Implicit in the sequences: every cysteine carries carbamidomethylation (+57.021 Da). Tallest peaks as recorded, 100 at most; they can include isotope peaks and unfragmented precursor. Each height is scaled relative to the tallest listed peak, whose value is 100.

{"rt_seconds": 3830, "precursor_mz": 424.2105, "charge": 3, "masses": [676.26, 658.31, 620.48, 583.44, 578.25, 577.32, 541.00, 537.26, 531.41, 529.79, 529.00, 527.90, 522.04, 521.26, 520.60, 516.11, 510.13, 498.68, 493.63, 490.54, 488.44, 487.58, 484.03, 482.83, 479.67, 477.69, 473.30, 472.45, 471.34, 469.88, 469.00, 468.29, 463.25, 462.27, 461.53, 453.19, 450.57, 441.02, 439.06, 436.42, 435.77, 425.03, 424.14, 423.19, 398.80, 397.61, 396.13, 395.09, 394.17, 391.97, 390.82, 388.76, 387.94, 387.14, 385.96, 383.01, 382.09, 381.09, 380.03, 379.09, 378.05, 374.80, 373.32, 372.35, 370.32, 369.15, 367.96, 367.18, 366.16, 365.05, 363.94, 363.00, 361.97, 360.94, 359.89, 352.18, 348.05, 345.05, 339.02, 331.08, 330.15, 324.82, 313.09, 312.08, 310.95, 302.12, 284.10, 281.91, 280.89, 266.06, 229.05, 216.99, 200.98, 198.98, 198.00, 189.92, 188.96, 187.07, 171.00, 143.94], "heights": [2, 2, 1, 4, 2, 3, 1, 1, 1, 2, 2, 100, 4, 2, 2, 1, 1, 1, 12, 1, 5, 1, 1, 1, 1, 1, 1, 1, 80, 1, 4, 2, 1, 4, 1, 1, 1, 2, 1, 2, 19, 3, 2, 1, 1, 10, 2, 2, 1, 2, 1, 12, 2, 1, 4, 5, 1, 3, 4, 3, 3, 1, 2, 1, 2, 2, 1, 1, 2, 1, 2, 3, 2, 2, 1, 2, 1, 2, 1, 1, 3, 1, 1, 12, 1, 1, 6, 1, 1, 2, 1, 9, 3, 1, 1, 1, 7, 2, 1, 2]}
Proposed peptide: DTLAGHVDWTR, probability 99%
PTMs: none
Precursor mass error: -0.4 ppm
Intensity explained: 53%
Bonds covered: 4 of 10
Protein's organism: Schizosaccharomyces pombe
Precursor neutral mass: 1269.610 Da
Interpreted peaks: [(216.99, "b2"), (312.08, "b3-H2O"), (330.15, "b3"), (435.77, "y7(2+)"), (462.27, "y3"), (463.25, "y3 iso1"), (471.34, "y8(2+)"), (527.90, "y9(2+)")]

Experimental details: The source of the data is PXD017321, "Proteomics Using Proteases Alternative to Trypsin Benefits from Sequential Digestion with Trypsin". The sample derives from Schizosaccharomyces pombe OY26. Conditions of this sample: strain: oy26; material: whole cell lysate; extract: in-gel digest with AspN. The digestion used Asp-N. MS/MS on LTQ Orbitrap Elite, fragmentation by CID. The fragment scans are low resolution (about ±0.5 m/z).